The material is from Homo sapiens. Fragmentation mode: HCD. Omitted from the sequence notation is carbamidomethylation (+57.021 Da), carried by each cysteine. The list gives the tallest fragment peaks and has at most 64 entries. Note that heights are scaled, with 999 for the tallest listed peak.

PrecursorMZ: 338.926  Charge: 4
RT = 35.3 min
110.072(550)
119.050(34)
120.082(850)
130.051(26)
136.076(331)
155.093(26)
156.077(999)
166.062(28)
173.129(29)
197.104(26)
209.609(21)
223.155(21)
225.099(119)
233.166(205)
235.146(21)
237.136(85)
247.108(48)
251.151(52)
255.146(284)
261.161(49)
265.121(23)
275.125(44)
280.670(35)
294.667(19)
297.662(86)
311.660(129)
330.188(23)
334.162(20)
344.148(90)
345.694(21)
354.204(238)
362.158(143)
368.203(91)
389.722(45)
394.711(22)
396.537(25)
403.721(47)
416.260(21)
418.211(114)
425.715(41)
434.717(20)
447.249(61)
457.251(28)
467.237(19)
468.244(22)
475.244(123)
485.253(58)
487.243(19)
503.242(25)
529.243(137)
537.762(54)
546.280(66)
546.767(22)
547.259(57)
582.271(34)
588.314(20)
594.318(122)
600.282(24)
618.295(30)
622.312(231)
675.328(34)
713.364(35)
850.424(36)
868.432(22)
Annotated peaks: 156.077 [y1 +H]; 255.146 [y2 +V]; 418.211 [y3 +Y]; 209.609 [y3^2+]; 547.259 [y4 +E]; 618.295 [y5 +A]; 868.432 [y7 +HL]; 434.717 [y7^2+]; 546.767 [y9^2+ +SH]; 261.161 [b2 +FL]; 485.253 [b4 +SH]; 622.312 [b5 +H]; 311.660 [b5^2+]; 368.203 [b6^2+ +L]; 403.721 [b7^2+ +A]; 468.244 [b8^2+ +E]; 237.136 [y2-H2O]; 529.243 [y4-H2O]; 600.282 [y5-H2O]; 713.364 [y6-H2O]; 850.424 [y7-H2O]; 425.715 [y7-H2O^2+]; 537.762 [y9-H2O^2+]; 233.166 [a2]; 594.318 [a5]; 197.104 [internal SH-CO]; 223.155 [internal HL-CO]; 225.099 [internal SH]; 251.151 [internal HL]; 275.125 [internal HH]; 344.148 [internal SHH-H2O]; 362.158 [internal SHH]; 475.244 [internal LSHH]; 110.072 [H immonium]; 120.082 [F immonium]; 136.076 [Y immonium]
Proposed sequence: FLSHHLAEYVH - 99%
Mods: none; Precursor neutral mass: 1351.675 Da; Order not fixed by the main ion series: F1-L2, S3-H4